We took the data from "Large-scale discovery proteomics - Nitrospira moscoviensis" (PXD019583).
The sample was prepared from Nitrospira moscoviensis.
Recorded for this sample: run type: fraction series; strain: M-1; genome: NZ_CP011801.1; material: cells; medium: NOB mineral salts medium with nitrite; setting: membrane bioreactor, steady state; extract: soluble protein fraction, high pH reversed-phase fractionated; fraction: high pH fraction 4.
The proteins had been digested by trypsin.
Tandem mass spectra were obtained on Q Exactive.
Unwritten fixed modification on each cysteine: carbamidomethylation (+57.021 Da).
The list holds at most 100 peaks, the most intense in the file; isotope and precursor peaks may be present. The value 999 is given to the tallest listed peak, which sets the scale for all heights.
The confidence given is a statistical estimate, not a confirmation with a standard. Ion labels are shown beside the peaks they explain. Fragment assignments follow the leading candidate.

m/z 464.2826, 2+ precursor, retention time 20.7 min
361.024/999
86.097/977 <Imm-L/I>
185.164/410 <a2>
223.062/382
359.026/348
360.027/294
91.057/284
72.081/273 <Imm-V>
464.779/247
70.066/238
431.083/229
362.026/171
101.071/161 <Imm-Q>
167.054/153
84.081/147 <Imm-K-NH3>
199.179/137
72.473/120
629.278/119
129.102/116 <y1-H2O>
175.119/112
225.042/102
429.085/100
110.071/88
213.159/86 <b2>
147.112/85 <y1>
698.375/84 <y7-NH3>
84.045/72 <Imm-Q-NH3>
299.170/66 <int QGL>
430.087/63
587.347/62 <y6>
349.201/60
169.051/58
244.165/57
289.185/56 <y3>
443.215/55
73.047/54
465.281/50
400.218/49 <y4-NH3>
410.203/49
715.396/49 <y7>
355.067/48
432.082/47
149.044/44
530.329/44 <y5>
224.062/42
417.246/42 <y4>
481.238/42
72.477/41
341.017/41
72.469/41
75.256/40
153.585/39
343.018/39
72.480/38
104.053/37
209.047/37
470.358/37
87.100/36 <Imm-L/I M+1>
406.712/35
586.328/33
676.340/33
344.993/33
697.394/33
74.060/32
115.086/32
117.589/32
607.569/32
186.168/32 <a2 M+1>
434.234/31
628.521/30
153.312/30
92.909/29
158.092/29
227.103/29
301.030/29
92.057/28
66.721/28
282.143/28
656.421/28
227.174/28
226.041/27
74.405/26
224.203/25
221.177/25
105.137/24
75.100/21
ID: LVQGLQAAK
Posterior probability: 99%
Calculated monoisotopic mass: 926.5549 Da
Error: -4.6 ppm
Matched intensity: 32%
Measured neutral mass: 926.551 Da
Order not shown by the fragments: L1-V2